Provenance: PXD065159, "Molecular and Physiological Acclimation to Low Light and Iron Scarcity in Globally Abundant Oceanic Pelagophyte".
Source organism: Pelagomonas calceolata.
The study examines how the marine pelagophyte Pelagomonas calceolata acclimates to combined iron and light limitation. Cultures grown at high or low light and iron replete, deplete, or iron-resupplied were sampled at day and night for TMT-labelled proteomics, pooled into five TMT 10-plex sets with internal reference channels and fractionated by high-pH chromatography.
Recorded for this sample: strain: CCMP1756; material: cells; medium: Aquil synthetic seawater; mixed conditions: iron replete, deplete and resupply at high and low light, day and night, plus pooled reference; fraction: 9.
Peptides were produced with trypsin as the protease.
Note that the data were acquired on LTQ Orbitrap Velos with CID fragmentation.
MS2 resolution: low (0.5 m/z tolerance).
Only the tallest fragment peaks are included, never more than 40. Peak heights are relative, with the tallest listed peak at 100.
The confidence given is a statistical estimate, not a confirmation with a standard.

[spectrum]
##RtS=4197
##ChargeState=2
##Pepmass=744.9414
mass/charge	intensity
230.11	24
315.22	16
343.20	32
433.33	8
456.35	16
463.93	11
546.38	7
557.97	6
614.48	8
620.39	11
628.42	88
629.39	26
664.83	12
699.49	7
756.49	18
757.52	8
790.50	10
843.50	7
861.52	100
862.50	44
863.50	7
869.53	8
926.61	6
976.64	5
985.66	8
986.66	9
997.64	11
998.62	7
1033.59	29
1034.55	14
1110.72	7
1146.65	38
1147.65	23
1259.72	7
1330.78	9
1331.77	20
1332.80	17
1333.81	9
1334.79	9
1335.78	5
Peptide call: [TMT6plex]-IIGDAGIGALFGR 99%
Mods: a TMT 6/10/11-plex tag on the N-terminus
Molecular formula: C65[13C]4H114N17[15N]O18
Calculated monoisotopic mass: 1487.8663 Da
Precursor error: +1.3 ppm
Backbone bonds with an ion: 10 of 12
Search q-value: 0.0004
Peak identities: 315.22 is a1, 343.20 is b1, 456.35 is b2, 546.38 is y5-NH3, 620.39 is y6, 628.42 is b4, 629.39 is b4 isotope, 699.49 is b5, 756.49 is b6, 757.52 is b6 isotope, 790.50 is y8, 843.50 is y9-H2O, 861.52 is y9, 862.50 is y9 isotope, 869.53 is b7, 926.61 is b8, 976.64 is y10, 997.64 is b9, 998.62 is b9 isotope, 1033.59 is y11, 1034.55 is y11 isotope, 1110.72 is b10, 1146.65 is y12, 1147.65 is y12 isotope